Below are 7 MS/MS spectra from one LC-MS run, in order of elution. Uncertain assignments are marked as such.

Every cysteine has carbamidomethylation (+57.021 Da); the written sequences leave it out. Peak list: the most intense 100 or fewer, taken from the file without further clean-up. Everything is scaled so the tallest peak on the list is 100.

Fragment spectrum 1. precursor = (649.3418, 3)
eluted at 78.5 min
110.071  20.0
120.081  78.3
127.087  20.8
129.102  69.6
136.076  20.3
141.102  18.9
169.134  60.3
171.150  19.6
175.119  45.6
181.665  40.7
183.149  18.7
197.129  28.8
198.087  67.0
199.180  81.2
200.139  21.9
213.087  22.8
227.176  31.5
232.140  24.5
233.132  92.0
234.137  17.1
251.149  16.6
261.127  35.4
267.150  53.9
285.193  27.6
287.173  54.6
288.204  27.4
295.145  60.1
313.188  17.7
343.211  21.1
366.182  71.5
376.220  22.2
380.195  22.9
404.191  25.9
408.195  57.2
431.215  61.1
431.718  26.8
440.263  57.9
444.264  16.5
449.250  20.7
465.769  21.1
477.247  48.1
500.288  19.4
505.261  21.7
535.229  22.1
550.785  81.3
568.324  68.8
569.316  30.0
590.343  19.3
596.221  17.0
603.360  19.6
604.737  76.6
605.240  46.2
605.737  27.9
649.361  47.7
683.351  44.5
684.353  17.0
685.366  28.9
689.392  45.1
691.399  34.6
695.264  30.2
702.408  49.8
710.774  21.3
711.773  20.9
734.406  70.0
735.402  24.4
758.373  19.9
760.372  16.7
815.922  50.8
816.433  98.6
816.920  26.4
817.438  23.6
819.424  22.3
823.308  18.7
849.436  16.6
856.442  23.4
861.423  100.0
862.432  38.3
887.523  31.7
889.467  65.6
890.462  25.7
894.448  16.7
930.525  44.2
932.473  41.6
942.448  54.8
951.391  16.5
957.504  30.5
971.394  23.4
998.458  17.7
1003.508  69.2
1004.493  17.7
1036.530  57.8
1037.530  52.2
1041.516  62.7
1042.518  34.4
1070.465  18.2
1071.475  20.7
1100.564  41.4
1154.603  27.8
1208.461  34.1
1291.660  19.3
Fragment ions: 110.071 (H immonium), 175.119 (y1), 198.087 (b3-H2O), 343.211 (y3), 440.263 (y4), 568.324 (y6), 683.351 (y7), 684.353 (y7+i), 815.922 (y15^2), 856.442 (y16-H2O^2), 942.448 (y9), 1041.516 (y10), 1042.518 (y10+i), 1154.603 (y11), 1291.660 (y12)
Match: ASGVPIEHIVCVDGAPPAR isolated at M+1, 90%

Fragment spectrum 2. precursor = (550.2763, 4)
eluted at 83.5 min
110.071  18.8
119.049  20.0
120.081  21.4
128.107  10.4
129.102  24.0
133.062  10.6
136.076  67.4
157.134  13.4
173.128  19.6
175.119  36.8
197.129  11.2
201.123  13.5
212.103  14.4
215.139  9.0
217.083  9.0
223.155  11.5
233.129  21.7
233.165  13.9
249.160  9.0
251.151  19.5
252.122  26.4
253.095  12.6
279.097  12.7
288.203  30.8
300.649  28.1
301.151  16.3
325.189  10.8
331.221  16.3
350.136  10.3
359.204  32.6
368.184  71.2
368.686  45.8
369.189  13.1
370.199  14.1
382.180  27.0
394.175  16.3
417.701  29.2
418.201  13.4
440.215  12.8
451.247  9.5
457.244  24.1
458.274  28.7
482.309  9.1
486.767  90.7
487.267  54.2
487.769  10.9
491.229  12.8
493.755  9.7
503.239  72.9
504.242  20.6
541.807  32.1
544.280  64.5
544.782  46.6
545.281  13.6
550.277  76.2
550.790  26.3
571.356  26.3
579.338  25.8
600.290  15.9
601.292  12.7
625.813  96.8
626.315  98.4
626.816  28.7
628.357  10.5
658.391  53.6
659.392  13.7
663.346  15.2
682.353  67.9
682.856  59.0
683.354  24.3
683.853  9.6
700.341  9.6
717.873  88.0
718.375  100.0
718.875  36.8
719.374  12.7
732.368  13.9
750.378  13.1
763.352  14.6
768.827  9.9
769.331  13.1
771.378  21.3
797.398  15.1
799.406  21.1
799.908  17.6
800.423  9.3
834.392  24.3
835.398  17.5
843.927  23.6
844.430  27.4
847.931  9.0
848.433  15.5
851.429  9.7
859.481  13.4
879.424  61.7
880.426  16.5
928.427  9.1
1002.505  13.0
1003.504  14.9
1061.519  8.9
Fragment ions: 110.071 (H immonium), 136.076 (Y immonium), 175.119 (y1), 223.155 (a2), 251.151 (b2), 252.122 (b4^2), 253.095 (int. HD), 279.097 (int. YD), 300.649 (b5^2), 301.151 (b5^2+i), 331.221 (y2), 350.136 (int. YDA), 370.199 (b3-H2O), 382.180 (b6^2), 417.701 (b7^2), 418.201 (b7^2+i), 451.247 (y7^2), 486.767 (y8^2), 487.267 (y8^2+i), 487.769 (y8^2+2i), 503.239 (b4), 504.242 (b4+i), 544.280 (y9^2), 544.782 (y9^2+i), 545.281 (y9^2+2i), 600.290 (b5), 601.292 (b5+i), 625.813 (y10^2), 626.315 (y10^2+i), 626.816 (y10^2+2i), 682.353 (y11^2), 682.856 (y11^2+i), 683.354 (y11^2+2i), 683.853 (y11^2+3i), 700.341 (y5-NH3), 717.873 (y12^2), 718.375 (y12^2+i), 718.875 (y12^2+2i), 719.374 (y12^2+3i), 763.352 (b6), 771.378 (y6-NH3), 799.406 (y13^2), 799.908 (y13^2+i), 834.392 (b7), 835.398 (b7+i), 847.931 (y14^2), 848.433 (y14^2+i)
Match: HIHDPYALYDALAQEERR isolated at M+1, 99%

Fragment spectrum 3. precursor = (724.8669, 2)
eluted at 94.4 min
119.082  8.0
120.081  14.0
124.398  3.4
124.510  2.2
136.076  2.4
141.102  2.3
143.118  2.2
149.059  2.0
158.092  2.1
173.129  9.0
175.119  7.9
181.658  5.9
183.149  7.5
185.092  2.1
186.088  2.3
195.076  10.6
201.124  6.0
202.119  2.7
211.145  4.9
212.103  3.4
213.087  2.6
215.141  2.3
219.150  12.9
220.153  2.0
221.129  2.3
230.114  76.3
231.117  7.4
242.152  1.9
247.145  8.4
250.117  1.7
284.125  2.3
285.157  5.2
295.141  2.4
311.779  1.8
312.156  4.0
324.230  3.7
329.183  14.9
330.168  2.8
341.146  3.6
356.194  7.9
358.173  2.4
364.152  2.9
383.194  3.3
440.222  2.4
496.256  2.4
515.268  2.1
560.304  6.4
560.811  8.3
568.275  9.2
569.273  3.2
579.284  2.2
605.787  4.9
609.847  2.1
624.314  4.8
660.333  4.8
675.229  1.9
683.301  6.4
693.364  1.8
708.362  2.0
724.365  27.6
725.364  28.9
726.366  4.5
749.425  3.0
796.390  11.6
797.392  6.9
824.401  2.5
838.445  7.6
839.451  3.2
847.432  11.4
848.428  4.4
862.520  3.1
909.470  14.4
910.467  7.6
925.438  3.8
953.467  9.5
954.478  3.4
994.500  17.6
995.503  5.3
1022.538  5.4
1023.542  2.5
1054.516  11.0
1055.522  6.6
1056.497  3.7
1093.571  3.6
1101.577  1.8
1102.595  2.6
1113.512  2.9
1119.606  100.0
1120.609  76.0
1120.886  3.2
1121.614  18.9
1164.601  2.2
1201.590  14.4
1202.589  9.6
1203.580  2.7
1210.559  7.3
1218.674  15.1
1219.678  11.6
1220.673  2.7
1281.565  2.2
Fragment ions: 120.081 (F immonium), 136.076 (Y immonium), 158.092 (y1-NH3), 175.119 (y1), 219.150 (a2), 220.153 (a2+i), 247.145 (b2), 496.256 (y4), 624.314 (y5), 724.365 (precursor^2), 838.445 (y7), 839.451 (y7+i), 953.467 (y8), 954.478 (y8+i), 1054.516 (y9), 1055.522 (y9+i), 1201.590 (y10), 1202.589 (y10+i)
Match: VFFTDLTQAYSR isolated at M+1, 95%

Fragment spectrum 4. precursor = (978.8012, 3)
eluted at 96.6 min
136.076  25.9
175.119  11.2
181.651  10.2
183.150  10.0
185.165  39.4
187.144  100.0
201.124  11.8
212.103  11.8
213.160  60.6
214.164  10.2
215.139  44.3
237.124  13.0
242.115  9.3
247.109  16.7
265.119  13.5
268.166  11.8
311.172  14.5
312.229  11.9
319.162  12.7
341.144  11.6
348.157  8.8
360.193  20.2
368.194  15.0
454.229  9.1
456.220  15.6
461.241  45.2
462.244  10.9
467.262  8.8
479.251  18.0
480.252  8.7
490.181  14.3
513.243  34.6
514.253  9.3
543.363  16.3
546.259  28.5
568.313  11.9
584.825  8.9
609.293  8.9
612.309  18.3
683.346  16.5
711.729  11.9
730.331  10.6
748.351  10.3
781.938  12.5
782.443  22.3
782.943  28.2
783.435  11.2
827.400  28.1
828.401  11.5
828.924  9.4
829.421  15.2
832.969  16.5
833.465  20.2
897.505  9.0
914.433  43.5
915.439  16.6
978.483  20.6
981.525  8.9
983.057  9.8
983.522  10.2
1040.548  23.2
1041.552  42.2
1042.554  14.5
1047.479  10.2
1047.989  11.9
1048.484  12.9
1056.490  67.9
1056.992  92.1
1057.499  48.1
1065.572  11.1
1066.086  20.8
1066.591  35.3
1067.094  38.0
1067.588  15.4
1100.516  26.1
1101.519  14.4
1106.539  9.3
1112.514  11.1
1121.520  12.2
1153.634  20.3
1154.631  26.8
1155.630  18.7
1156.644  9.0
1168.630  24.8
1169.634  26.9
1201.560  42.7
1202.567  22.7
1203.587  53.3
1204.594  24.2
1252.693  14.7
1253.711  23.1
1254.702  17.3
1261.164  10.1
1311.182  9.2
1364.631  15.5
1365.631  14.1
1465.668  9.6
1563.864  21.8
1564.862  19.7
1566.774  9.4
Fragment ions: 136.076 (Y immonium), 187.144 (a2), 215.139 (b2), 268.166 (int. PLG), 319.162 (y3), 360.193 (b3-H2O), 456.220 (y4), 461.241 (b4-H2O), 462.244 (b4-H2O+i), 479.251 (b4), 480.252 (b4+i), 513.243 (y5), 546.259 (int. PLGYD), 612.309 (y6), 683.346 (y7), 827.400 (y9), 828.401 (y9+i), 914.433 (y10), 915.439 (y10+i), 1047.479 (y20-H2O^2), 1047.989 (y20-H2O^2+i), 1048.484 (y20-H2O^2+2i), 1056.490 (y20^2), 1056.992 (y20^2+i), 1057.499 (y20^2+2i), 1100.516 (y11), 1101.519 (y11+i), 1201.560 (y12), 1202.567 (y12+i), 1364.631 (y13), 1365.631 (y13+i), 1465.668 (y14)
Match: TIYTITEPLGYDTTYTWSGSAVGHDGK isolated at M+1, 99%

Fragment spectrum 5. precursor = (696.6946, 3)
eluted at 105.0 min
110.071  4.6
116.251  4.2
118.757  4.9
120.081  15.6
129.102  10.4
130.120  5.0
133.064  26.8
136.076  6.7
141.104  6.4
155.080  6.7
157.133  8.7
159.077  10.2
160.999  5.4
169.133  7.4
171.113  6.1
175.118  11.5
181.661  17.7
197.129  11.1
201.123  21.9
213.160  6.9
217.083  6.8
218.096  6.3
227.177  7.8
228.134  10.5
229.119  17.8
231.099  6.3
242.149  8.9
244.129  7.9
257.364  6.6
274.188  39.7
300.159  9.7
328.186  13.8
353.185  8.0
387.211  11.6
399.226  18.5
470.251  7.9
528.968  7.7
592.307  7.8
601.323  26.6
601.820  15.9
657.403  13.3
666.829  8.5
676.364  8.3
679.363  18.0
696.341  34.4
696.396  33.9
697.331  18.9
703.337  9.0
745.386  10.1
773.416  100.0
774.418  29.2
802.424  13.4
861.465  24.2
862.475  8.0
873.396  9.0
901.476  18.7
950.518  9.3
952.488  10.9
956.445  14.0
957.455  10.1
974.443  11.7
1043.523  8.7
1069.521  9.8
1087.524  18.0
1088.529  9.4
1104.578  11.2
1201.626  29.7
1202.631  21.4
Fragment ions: 120.081 (F immonium), 171.113 (b2), 175.118 (y1), 274.188 (y2), 328.186 (int. IDV), 387.211 (y7^2), 399.226 (b4), 676.364 (y6), 773.416 (y7), 774.418 (y7+i), 873.396 (b8), 901.476 (y8), 956.445 (b9-H2O), 957.455 (b9-H2O+i), 974.443 (b9), 1069.521 (b10-H2O), 1087.524 (b10), 1088.529 (b10+i)
Match: LGIDPFDDTLVQPSSIDVR isolated at M+1, 99%

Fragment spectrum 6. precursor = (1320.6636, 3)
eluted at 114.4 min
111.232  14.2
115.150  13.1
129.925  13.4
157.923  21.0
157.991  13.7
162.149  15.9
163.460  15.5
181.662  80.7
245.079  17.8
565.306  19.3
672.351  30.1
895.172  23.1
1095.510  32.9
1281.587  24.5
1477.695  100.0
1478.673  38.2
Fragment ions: 672.351 (b7), 1095.510 (y9), 1281.587 (y11), 1477.695 (y13)
Match: SALADLTPQPPSIPIISTTYESAQPVADADYWSANLR isolated at M+1, 60%

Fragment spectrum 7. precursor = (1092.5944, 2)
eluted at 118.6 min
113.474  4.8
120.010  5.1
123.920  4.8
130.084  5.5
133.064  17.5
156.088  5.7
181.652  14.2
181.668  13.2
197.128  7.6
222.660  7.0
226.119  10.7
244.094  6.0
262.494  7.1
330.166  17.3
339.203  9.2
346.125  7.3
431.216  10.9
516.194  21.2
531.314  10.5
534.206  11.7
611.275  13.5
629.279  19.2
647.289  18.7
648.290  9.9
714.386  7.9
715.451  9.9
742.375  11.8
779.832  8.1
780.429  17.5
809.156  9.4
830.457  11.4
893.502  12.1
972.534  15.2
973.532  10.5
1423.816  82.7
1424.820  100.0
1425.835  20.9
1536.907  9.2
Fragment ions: 130.084 (y1-NH3), 330.166 (int. SEL), 339.203 (int. LPQ), 346.125 (int. ESE), 516.194 (b5-H2O), 531.314 (y5), 534.206 (b5), 629.279 (b6-H2O), 647.289 (b6), 648.290 (b6+i), 742.375 (b7-H2O), 830.457 (y8), 972.534 (y10), 973.532 (y10+i), 1423.816 (y14), 1424.820 (y14+i), 1425.835 (y14+2i), 1536.907 (y15)
Match: TSESELLPQLLAADALAAELK isolated at M+1, 90%

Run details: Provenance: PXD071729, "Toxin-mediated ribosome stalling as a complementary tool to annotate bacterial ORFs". Derived from Mycobacterium tuberculosis H37Rv. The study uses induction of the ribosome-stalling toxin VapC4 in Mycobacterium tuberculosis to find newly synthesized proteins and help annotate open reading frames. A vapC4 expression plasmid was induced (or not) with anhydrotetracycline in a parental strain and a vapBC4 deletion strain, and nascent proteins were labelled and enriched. Peptides were generated by digestion with trypsin. The instrument used was Orbitrap Eclipse.